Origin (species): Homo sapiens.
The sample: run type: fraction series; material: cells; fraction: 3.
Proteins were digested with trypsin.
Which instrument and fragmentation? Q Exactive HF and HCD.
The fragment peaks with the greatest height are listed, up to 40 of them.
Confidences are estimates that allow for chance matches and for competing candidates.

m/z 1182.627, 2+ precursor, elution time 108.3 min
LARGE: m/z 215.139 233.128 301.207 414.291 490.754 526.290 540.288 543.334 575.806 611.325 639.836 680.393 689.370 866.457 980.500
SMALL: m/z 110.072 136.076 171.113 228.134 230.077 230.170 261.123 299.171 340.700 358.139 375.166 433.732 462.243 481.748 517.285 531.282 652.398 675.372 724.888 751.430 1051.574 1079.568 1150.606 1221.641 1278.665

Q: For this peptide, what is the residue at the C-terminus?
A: Residue: valine (V).

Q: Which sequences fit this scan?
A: [+229.1629]-AIEHADGGVAAGVAVLDNPYPV
Confidence in the match: 99%
Competing matches: none

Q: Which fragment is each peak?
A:
  110.072 imm H
  136.076 imm Y
  171.113 internal VA
  215.139 y2
  228.134 internal GVA
  230.077 internal DN
  230.170 whole tag
  233.128 internal PY-CO
  261.123 internal PY
  299.171 internal GVAA
  301.207 b1
  375.166 internal NPY
  414.291 b2
  543.334 b3
  611.325 b11++
  639.836 b12++
  652.398 a4
  680.393 b4
  689.370 b13++
  724.888 b14++
  751.430 b5
  866.457 b6
  980.500 b8
  1051.574 a9
  1079.568 b9
  1150.606 b10
  1221.641 b11
  1278.665 b12

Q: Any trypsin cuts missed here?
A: No, none.

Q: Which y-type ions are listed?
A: y2.

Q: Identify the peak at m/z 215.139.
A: Ion y2 is the peak at m/z 215.139: the last 2 residues (PV), charge 1+.